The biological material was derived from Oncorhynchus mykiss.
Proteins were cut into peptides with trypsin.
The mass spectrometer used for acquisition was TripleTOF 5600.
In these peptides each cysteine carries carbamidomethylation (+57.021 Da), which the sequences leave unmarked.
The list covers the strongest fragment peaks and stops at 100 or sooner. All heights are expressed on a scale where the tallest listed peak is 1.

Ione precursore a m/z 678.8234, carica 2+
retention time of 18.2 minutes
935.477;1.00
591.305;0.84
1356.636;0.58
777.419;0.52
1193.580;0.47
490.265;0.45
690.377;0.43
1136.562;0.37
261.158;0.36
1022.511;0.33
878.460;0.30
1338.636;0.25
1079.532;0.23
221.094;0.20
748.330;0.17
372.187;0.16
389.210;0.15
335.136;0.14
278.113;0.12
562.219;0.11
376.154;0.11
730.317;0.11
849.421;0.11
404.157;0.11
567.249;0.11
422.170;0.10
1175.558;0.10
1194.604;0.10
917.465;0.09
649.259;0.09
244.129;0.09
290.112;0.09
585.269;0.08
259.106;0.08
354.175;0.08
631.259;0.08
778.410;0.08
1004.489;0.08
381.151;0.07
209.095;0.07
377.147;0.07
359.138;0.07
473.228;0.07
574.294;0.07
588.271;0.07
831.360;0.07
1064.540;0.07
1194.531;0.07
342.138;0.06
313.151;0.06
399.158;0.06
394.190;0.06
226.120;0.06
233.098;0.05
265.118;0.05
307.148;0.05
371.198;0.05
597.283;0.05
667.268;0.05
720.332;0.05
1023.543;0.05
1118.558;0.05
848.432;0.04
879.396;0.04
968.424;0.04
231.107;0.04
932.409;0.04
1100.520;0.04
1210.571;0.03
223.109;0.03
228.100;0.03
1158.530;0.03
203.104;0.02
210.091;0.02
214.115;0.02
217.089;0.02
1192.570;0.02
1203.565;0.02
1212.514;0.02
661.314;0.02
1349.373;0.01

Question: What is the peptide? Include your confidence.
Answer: YGGGSGTSVTTQNK
Reliability: 99%
Could also be: none

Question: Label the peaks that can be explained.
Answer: 935.48 (y9); 591.31 (y5); 1356.64 (precursor); 777.42 (y7); 1193.58 (y13); 490.27 (y4); 690.38 (y6); 1136.56 (y12); 261.16 (y2); 1022.51 (y10); 878.46 (y8); 1079.53 (y11); 221.09 (b2); 748.33 (b9-H2O); 372.19 (y3-NH3); 389.21 (y3); 335.14 (b4); 278.11 (b3); 562.22 (b7-H2O); 404.16 (b5-H2O); 422.17 (b5); 1175.56 (y13-H2O); 917.47 (y9-H2O); 649.26 (b8-H2O); 244.13 (y2-NH3); 1004.49 (y10-H2O); 473.23 (y4-NH3); 574.29 (y5-NH3); 597.28 (y13++); 667.27 (b8); 1118.56 (y12-H2O); 968.42 (b11); 203.10 (int TT)

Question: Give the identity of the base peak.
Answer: m/z 935.477 is y9: the last 9 residues (GTSVTTQNK), charge 1+.